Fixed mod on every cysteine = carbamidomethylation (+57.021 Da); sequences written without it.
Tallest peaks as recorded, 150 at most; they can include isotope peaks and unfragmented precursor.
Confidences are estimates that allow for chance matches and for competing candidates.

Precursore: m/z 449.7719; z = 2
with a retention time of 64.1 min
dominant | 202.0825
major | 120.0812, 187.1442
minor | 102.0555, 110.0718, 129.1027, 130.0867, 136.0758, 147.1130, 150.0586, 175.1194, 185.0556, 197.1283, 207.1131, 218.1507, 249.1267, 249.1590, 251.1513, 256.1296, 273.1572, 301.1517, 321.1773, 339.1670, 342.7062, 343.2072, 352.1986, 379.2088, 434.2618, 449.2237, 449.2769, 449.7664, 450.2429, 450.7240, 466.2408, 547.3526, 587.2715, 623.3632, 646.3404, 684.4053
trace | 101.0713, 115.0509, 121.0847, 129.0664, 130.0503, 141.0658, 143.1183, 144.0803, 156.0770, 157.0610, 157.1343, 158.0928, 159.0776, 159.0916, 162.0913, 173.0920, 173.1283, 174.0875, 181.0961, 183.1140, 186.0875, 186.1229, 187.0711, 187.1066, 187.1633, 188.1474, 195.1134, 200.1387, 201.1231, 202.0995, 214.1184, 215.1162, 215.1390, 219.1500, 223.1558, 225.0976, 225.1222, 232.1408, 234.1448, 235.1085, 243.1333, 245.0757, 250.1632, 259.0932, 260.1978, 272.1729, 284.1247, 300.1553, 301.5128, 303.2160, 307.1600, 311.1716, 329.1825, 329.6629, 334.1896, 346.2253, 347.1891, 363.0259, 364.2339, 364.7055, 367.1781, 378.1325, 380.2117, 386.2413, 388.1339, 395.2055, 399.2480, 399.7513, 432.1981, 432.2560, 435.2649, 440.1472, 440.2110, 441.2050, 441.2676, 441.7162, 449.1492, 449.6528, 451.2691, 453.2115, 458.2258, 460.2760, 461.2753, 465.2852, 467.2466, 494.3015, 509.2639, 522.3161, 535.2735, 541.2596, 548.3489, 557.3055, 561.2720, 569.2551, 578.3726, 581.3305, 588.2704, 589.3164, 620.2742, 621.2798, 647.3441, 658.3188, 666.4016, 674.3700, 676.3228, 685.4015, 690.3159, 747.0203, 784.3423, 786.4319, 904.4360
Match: TLHLLSSK (secure)
PTMs: none; Explained intensity: 24%; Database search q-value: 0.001; From protein: Adenylyltransferase and sulfurtransferase MOCS3 (MOCS3, E1C3M4); Residues: 335-342; Taxon: Gallus gallus; Order taken from the database: none
Peak identities:
mz,ion
147.1130,y1 +K
234.1448,y2 +S
321.1773,y3 +S
434.2618,y4 +L
684.4053,y6 +HL
342.7062,y6^2
399.2480,y7^2 +L
215.1390,b2 +TL
352.1986,b3 +H
465.2852,b4 +L
578.3726,b5 +L
129.1027,y1-18
130.0867,y1-17
197.1283,b2-18
334.1896,b3-18
187.1442,a2
364.2339,int LHL
451.2691,int HLLS
110.0718,imm H
188.1474,a2 isotope
343.2072,y6^2 isotope
399.7513,y7^2 isotope
435.2649,y4 isotope
Probably co-isolated: KAEEELGELEAK/3 at m/z 449.23, with b2 200.1387, y2 218.1507, b3 329.1825, b4 458.2258, y4 460.2760, b5 587.2715, y5 589.3164, y6 646.3404

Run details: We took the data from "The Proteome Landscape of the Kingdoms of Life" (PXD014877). The sample: organism: Gallus gallus; fraction: high-pH fraction 7. Protease: trypsin. Precursors were fragmented using HCD; instrument: Q Exactive.